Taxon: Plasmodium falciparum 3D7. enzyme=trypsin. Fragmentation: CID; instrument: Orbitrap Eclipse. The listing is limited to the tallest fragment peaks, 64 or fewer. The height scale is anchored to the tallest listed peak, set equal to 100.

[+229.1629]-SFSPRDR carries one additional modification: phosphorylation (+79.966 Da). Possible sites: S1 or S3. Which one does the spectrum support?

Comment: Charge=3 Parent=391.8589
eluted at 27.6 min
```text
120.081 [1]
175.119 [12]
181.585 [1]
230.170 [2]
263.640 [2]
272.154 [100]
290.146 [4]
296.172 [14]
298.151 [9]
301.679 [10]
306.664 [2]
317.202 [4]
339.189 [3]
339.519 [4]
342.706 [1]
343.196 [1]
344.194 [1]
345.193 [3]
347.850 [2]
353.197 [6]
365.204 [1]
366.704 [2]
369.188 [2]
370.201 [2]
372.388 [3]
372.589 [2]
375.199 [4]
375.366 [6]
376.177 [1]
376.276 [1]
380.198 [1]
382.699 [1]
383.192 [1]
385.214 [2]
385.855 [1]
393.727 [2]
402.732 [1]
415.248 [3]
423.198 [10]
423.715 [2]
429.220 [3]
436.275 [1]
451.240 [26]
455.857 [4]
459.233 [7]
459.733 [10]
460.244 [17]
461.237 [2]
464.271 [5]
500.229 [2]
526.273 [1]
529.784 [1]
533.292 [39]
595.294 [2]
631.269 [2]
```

Site = S3; peptide = [+229.1629]-SFS[+79.9663]PRDR. Compatible with b1 at 317.202 and b2 at 464.271: S3. Not compatible: S1.

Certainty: high
Peak annotations:
* 120.081 = imm(F)
* 175.119 = y1
* 230.170 = tag ion
* 263.640 = y4-NH3++
* 272.154 = y4++
* 290.146 = y2
* 306.664 = y5-H3PO4++
* 317.202 = b1
* 369.188 = internal-PRD
* 380.198 = y6-H3PO4++
* 385.855 = parent-H2O+++
* 393.727 = b5-H3PO4++
* 429.220 = y3-NH3
* 436.275 = a2
* 451.240 = b6-H3PO4++
* 464.271 = b2
* 500.229 = b6++
* 526.273 = y4-NH3
* 533.292 = b3-H3PO4
* 631.269 = b3